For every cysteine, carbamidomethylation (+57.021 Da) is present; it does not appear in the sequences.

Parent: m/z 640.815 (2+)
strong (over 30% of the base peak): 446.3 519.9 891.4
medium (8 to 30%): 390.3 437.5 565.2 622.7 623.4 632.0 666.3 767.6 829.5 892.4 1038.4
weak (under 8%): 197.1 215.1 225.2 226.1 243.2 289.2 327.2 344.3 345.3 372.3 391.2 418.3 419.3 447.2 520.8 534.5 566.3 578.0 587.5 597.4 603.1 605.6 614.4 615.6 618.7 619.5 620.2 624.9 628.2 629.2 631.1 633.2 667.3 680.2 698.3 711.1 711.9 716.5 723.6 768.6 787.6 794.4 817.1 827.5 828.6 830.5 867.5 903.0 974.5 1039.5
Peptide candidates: {"ELFPQTFEGGR": 0.99}
Modifications: none | Chemical formula: C58H85N15O18 | Calculated mass: 1279.6197 Da | Bonds covered: 7 of 10 | Neutral mass: 1279.615 Da | Order taken from the database: E1-L2, G9-R11
Fragment ions: 243.2 [b2]; 289.2 [y3]; 372.3 [b3-H2O]; 390.3 [b3]; 391.2 [b3 M+1]; 418.3 [y4]; 419.3 [y4 M+1]; 437.5 [y8-H2O^2+]; 446.3 [y8^2+]; 519.9 [y9^2+]; 565.2 [y5]; 566.3 [y5 M+1]; 632.0 [precursor-H2O^2+]; 666.3 [y6]; 667.3 [y6 M+1]; 698.3 [b6-H2O]; 716.5 [b6]; 794.4 [y7]; 891.4 [y8]; 892.4 [y8 M+1]; 974.5 [b8-H2O]; 1038.4 [y9]; 1039.5 [y9 M+1]

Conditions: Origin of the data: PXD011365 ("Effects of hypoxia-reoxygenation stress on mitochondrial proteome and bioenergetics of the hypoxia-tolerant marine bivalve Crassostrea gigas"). Sample organism: Magallana gigas. Recorded for this sample: material: gill mitochondria; extract: phosphoprotein-enriched mitochondrial proteins. Peptides were produced with trypsin as the protease. Expect fragment mass errors of up to 0.5 m/z.